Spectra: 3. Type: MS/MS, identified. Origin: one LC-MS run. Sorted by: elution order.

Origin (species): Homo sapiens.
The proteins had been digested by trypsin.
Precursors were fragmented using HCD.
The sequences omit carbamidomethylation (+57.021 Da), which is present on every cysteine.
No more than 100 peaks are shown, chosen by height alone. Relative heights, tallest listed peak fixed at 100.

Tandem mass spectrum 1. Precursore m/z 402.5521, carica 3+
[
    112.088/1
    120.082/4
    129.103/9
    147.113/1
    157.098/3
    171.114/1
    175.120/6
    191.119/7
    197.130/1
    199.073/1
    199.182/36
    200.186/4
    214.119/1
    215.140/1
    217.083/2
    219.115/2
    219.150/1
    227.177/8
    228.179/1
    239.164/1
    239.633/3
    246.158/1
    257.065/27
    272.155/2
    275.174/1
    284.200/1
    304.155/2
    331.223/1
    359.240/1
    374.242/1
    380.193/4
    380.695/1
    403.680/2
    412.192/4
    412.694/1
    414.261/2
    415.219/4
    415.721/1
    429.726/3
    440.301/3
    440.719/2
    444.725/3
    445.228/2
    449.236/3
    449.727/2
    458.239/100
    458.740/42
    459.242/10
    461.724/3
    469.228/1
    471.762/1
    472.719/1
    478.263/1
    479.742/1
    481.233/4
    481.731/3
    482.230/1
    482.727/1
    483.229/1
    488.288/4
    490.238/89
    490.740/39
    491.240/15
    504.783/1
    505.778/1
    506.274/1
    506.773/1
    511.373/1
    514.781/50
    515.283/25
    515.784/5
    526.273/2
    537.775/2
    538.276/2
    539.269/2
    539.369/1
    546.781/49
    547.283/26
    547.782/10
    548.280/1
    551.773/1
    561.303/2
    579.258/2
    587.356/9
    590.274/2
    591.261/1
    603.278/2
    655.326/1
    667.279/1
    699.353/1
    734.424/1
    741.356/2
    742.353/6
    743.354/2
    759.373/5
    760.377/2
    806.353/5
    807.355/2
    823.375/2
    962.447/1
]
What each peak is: 175.12 y(1), 331.22 y(2), 478.26 y(3), 239.63 y(3) 2+, 304.16 y(4) 2+, 823.38 y(6), 412.19 y(6) 2+, 461.72 y(7) 2+, 490.24 y(8) 2+, 546.78 y(9) 2+, 227.18 b(2), 284.20 b(3), 414.26 y(3)-CH4SO, 590.27 y(4)-NH3, 272.16 y(4)-CH4SO 2+, 806.35 y(6)-NH3, 380.19 y(6)-CH4SO 2+, 429.73 y(7)-CH4SO 2+, 962.45 y(8)-NH3, 458.24 y(8)-CH4SO 2+, 481.23 y(8)-H2O 2+, 514.78 y(9)-CH4SO 2+, 537.78 y(9)-H2O 2+, 199.18 a(2), 129.10 GV-CO internal, 157.10 GV internal, 171.11 LG internal, 199.07 SE-H2O internal, 217.08 SE internal, 112.09 Imm-R-NH3, 200.19 a(2) 13C, 228.18 b(2) 13C, 380.70 y(6)-CH4SO 2+ 13C, 412.69 y(6) 2+ 13C, 458.74 y(8)-CH4SO 2+ 13C, 459.24 y(8)-CH4SO 2+ 13C2, 481.73 y(8)-H2O 2+ 13C, 482.23 y(8)-H2O 2+ 13C2, 482.73 y(8)-H2O 2+ 13C3, 490.74 y(8) 2+ 13C, 491.24 y(8) 2+ 13C2, 515.28 y(9)-CH4SO 2+ 13C, 515.78 y(9)-CH4SO 2+ 13C2, 538.28 y(9)-H2O 2+ 13C, 547.28 y(9) 2+ 13C, 547.78 y(9) 2+ 13C2, 548.28 y(9) 2+ 13C3, 807.36 y(6)-NH3 13C
Top candidate: ILGVSEEM(+15.99)RR
How sure: 0.99
Modifications: oxidation on M8
Molecular formula: C49H88N16O17S
Bond coverage: 8 of 9
Protein match: Breast cancer anti-estrogen resistance protein 3 (BCAR3, O75815)

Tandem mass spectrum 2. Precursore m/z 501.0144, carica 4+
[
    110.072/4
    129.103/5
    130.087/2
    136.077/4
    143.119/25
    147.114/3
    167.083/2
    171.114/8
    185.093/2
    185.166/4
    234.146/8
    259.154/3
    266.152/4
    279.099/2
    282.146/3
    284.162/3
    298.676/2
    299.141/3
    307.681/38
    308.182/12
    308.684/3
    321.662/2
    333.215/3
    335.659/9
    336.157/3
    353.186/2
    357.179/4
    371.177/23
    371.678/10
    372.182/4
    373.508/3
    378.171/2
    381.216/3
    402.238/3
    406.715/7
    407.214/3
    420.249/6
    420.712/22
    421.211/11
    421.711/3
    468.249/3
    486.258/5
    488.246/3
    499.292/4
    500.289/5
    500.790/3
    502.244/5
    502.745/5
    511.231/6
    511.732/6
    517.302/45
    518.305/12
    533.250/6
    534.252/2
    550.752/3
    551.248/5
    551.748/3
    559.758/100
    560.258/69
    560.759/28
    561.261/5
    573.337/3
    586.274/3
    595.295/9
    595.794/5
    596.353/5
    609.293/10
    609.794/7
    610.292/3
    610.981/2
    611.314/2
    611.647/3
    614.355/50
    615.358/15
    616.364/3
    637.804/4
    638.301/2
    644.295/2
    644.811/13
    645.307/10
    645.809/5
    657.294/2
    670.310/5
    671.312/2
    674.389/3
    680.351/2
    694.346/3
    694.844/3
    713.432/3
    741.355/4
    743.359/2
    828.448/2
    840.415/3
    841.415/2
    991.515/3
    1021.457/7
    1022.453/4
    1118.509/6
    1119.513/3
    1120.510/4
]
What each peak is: 147.11 y(1), 234.15 y(2), 333.22 y(3), 420.25 y(4), 517.30 y(5), 259.15 y(5) 2+, 614.36 y(6), 307.68 y(6) 2+, 828.45 y(8), 991.52 y(9), 610.98 y(17) 3+, 171.11 b(2), 840.42 b(8), 420.71 b(8) 2+, 644.81 b(12) 2+, 694.35 b(13) 2+, 129.10 y(1)-H2O, 130.09 y(1)-NH3, 402.24 y(4)-H2O, 499.29 y(5)-H2O, 298.68 y(6)-H2O 2+, 143.12 a(2), 167.08 PS-H2O internal, 185.09 PS internal, 266.15 PSV-H2O internal, 279.10 YD internal, 282.15 PPS internal, 284.16 PSV internal, 378.17 VYD internal, 381.22 VPPS internal, 468.25 PPSVS internal, 533.25 PPSNH internal, 644.30 PSNHHA internal, 670.31 PPSNHH internal, 110.07 Imm-H, 136.08 Imm-Y, 308.18 y(6) 2+ 13C, 308.68 y(6) 2+ 13C2, 421.21 b(8) 2+ 13C, 421.71 b(8) 2+ 13C2, 518.31 y(5) 13C, 534.25 PPSNH internal 13C, 611.31 y(17) 3+ 13C, 611.65 y(17) 3+ 13C2, 615.36 y(6) 13C, 616.36 y(6) 13C2, 645.31 b(12) 2+ 13C, 645.81 b(12) 2+ 13C2, 671.31 PPSNHH internal 13C, 694.84 b(13) 2+ 13C, 841.42 b(8) 13C
Top candidate: GLPPSNHHAVYDVPPSVSK
How sure: 0.99
Modifications: none
Molecular formula: C90H137N25O27
Bond coverage: 11 of 18
Protein match: Breast cancer anti-estrogen resistance protein 1 (BCAR1, P56945)

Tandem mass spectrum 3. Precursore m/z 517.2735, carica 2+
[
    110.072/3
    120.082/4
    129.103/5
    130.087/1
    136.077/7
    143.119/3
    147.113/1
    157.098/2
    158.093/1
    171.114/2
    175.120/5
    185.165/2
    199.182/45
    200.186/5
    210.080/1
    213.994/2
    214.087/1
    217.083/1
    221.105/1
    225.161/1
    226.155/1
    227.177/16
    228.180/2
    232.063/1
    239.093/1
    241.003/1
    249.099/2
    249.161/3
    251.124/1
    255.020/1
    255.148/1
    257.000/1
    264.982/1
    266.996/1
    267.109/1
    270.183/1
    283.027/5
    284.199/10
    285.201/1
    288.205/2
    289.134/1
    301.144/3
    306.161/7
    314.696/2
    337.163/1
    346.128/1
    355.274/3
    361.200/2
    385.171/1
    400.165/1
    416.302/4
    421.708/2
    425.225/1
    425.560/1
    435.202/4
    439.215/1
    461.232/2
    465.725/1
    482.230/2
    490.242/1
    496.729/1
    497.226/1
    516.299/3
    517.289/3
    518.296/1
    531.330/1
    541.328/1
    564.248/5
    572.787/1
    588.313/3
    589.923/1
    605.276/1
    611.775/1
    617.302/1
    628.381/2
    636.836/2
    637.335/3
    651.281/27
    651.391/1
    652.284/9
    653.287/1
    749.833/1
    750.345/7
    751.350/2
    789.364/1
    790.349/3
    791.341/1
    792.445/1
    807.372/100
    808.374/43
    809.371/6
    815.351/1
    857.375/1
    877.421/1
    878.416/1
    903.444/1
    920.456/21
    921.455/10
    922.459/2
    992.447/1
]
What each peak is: 175.12 y(1), 306.16 y(2), 435.20 y(3), 564.25 y(4), 651.28 y(5), 750.35 y(6), 807.37 y(7), 920.46 y(8), 227.18 b(2), 284.20 b(3), 158.09 y(1)-NH3, 289.13 y(2)-NH3, 789.36 y(7)-H2O, 790.35 y(7)-NH3, 199.18 a(2), 129.10 GV-CO internal, 143.12 LG-CO internal, 157.10 GV internal, 171.11 LG internal, 217.08 SE internal, 270.18 LGV internal, 346.13 SEE internal, 200.19 a(2) 13C, 228.18 b(2) 13C, 285.20 b(3) 13C, 652.28 y(5) 13C, 653.29 y(5) 13C2, 751.35 y(6) 13C, 808.37 y(7) 13C, 809.37 y(7) 13C2, 921.46 y(8) 13C, 922.46 y(8) 13C2
Top candidate: ILGVSEEMR
How sure: 0.99
Modifications: none
Molecular formula: C43H76N12O15S
Bond coverage: 8 of 8
Protein match: Breast cancer anti-estrogen resistance protein 3 (BCAR3, O75815)